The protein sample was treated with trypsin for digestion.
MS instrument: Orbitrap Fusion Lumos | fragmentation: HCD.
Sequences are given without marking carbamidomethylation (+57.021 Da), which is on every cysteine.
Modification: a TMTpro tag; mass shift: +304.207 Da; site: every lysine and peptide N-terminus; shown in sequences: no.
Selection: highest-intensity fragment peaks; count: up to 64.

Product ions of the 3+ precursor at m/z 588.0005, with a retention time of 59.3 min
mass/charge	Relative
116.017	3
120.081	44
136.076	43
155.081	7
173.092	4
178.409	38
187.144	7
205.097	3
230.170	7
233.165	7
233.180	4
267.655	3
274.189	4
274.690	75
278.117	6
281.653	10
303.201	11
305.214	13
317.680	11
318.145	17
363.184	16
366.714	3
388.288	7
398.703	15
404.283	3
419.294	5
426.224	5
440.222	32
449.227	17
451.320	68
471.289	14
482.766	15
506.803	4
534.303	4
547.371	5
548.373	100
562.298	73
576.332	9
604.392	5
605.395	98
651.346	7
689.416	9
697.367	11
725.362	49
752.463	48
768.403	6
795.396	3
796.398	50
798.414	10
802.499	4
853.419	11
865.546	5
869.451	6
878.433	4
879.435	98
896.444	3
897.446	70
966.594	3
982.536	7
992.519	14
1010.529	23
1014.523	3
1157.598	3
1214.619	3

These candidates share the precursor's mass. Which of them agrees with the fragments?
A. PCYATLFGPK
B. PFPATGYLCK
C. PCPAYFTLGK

The peptide is PCYATLFGPK (A).

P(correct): 0.99
Peak assignments: y2 (548.373), b5-18 (879.435), y3 (605.395), y2(2+) (274.690), b2 (562.298), b5 (897.446), y1 (451.320), b4 (796.398), b3 (725.362), y4 (752.463), imm F (120.081), imm Y (136.076), b6 (1010.529), b6-18 (992.519), intact tag (305.214), a3 (697.367), y3(2+) (303.201), internal GP (155.081), a6 (982.536), a5 (869.451), a4 (768.403), y5 (865.546), a2 (534.303), internal AT (173.092), b8 (1214.619), b7 (1157.598), y6 (966.594), internal FG (205.097)